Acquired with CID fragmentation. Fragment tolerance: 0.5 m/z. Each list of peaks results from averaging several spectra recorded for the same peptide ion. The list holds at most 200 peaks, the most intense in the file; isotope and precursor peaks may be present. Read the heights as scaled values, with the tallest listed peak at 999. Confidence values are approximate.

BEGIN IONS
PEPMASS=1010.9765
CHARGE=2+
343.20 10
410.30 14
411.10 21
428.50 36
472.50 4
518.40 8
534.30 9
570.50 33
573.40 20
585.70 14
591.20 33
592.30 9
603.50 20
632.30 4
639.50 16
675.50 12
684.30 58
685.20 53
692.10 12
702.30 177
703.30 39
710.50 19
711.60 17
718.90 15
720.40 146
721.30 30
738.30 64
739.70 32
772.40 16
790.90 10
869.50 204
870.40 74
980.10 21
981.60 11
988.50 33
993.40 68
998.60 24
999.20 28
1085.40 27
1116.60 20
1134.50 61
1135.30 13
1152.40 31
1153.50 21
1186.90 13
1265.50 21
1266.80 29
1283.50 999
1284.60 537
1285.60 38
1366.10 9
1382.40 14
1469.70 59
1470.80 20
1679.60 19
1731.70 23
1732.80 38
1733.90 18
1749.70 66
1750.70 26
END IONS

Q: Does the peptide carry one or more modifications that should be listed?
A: No.

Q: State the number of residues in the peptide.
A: 19 residues in total.

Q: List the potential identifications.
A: TTGYESVPTSEPSDNLAPR, probability 0.99

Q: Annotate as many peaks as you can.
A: y3 343.20 | y5 570.50 | b7-H2O 720.40 | b7-H2O 13C 721.30 | b7 738.30 | y8 869.50 | y8 13C 870.40 | y9 998.60 | y10 1085.40 | b11-H2O 1134.50 | b11-H2O 13C 1135.30 | b11 1152.40 | b11 13C 1153.50 | y12-H2O 1265.50 | y12 1283.50 | y12 13C 1284.60 | y14 1469.70 | y14 13C 1470.80 | b17-H2O 1731.70 | b17-NH3 1732.80 | b17-NH3 13C 1733.90 | b17 1749.70 | b17 13C 1750.70

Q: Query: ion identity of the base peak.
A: m/z 1283.50: y12, the last 12 residues (PTSEPSDNLAPR), charge 1+.

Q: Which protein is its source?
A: F-box/WD repeat-containing protein pof1 (pof1, P87053), residues 2 to 20.

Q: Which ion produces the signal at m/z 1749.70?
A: The peak at m/z 1749.70 comes from b17, that is, the first 17 residues (TTGYESVPTSEPSDNLA), charge 1+.